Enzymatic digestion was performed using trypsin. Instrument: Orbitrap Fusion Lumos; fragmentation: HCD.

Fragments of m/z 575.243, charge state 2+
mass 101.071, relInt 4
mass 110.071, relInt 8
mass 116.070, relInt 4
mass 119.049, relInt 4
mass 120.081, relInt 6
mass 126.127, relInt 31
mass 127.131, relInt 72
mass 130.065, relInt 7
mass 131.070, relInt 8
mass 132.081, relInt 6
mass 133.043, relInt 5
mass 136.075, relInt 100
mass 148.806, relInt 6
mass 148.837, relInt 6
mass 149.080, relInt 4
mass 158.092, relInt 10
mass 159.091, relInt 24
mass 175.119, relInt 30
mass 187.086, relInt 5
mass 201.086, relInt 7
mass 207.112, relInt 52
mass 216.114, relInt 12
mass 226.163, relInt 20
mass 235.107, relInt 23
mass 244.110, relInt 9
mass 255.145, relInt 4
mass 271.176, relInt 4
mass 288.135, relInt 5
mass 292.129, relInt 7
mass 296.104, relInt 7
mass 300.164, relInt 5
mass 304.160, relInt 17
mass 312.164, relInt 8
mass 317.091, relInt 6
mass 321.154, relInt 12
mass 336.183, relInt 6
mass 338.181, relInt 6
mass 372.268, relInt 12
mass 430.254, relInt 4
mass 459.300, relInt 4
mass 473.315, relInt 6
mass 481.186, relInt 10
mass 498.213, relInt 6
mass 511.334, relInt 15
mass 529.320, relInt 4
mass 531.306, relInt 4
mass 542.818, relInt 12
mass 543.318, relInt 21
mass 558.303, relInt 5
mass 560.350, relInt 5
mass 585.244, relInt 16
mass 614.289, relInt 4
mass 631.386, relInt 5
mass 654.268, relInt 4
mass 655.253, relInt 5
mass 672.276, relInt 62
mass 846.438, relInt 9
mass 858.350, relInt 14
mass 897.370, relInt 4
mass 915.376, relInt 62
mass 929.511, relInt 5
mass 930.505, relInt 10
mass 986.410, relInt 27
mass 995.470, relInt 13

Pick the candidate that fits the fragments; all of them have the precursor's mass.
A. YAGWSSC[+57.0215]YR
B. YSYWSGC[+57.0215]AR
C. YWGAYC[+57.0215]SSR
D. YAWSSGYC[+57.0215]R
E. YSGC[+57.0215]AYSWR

A (YAGWSSC[+57.0215]YR). Tally of matched b and y ions: 10 for A, 2 for B, 3 for C, 5 for D and 2 for E.

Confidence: 99%
Peaks accounted for: 175.12 [y1], 338.18 [y2], 498.21 [y3], 585.24 [y4], 672.28 [y5], 858.35 [y6], 915.38 [y7], 986.41 [y8], 235.11 [b2], 292.13 [b3], 158.09 [y1-NH3], 321.15 [y2-NH3], 481.19 [y3-NH3], 654.27 [y5-H2O], 655.25 [y5-NH3], 897.37 [y7-H2O], 207.11 [a2], 216.11 [int(GW-CO)], 244.11 [int(GW)], 133.04 [Imm-C(cam)], 136.08 [Imm-Y], 159.09 [Imm-W]